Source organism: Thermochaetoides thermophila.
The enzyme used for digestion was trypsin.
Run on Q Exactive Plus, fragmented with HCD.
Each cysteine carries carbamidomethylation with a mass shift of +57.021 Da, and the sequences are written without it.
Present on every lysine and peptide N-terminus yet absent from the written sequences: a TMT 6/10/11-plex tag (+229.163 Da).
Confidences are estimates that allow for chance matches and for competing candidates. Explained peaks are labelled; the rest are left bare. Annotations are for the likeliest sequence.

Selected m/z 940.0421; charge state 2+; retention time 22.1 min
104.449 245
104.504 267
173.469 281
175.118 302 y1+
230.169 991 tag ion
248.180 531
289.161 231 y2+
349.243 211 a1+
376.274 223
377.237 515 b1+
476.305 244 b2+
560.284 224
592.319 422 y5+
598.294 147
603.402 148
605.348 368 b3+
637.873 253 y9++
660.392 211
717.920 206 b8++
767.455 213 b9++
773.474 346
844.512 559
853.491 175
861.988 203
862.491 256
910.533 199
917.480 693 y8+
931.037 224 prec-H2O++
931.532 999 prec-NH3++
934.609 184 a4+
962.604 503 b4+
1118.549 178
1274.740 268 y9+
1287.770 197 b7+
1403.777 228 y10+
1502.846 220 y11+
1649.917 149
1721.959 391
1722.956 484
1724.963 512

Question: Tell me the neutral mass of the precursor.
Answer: With 1.00728 as the proton mass, (m/z − 1.00728) × 2 = 1878.070 Da.

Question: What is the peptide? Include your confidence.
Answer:
1. FVEKPVEFVGNR (prob. 99%)

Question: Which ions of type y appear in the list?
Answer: y1, y2, y5, y8, y9, y10 and y11.